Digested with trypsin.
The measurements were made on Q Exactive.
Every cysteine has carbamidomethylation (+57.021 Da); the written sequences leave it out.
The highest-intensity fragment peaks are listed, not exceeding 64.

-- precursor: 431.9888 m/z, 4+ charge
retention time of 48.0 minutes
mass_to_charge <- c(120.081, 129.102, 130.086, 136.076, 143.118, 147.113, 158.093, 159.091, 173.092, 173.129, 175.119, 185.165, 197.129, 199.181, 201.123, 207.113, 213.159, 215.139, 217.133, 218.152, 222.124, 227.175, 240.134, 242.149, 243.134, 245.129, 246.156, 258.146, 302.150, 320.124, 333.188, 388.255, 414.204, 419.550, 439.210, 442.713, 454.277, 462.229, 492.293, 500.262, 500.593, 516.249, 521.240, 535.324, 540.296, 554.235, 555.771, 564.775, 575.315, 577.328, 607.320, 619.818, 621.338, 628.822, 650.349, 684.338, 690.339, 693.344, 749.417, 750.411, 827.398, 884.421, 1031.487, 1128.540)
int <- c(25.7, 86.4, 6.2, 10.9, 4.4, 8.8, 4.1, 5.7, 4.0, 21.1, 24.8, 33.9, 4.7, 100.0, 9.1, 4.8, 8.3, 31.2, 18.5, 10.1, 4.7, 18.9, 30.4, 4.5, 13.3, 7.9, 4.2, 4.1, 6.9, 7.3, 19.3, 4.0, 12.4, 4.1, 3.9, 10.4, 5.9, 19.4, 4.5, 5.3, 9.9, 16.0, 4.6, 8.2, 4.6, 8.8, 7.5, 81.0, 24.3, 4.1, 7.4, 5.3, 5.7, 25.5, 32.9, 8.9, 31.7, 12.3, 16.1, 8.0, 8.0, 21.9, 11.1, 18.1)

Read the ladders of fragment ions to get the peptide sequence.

The 4+ precursor at m/z 431.9888 corresponds to a neutral mass of 1723.926 Da.

Reading the y ions from the C-terminus, with water plus a proton (19.018) as the start:
y1 175.119: +156.101 = R
y2 246.156: +71.037 = A
y3 333.188: +87.032 = S
y4 462.229: +129.041 = E
y5 575.315: +113.086 = L/I
y6 690.339: +115.024 = D
y7 827.398: +137.059 = H
y8 884.421: +57.023 = G
y9 1031.487: +147.066 = F
y10 1128.540: +97.053 = P
Delta mass, final y ion to intact peptide (MH+): 596.39 = a gap of unknown composition

From these steps alone: <gap 596.39>PFGHDLESAR. Mass does not tell L from I, so L stands for either.

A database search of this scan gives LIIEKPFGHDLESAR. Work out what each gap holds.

Gap 596.39 -> LIIEK (596.390)
The whole peptide comes to 1723.926 Da, against 1723.926 measured.

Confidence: very strong
Fragment ions: Imm-F at 120.081; y1-NH3 at 158.093; y1 at 175.119; a2 at 199.181; internal IE-CO at 215.139; internal PF-CO at 217.133; b2 at 227.175; internal EK-H2O at 240.134; internal IE at 243.134; internal PF at 245.129; y2 at 246.156; internal EK at 258.146; internal PFG at 302.150; y3 at 333.188; y7++ at 414.204; y11+++ at 419.550; internal PFGH at 439.210; y8++ at 442.713; y4 at 462.229; y13+++ at 500.262; y9++ at 516.249; internal PFGHD at 554.235; y10-H2O++ at 555.771; y10++ at 564.775; y5 at 575.315; y11-H2O++ at 619.818; y11++ at 628.822; y12-H2O++ at 684.338; y6 at 690.339; y12++ at 693.344; y7 at 827.398; y8 at 884.421; y9 at 1031.487; y10 at 1128.540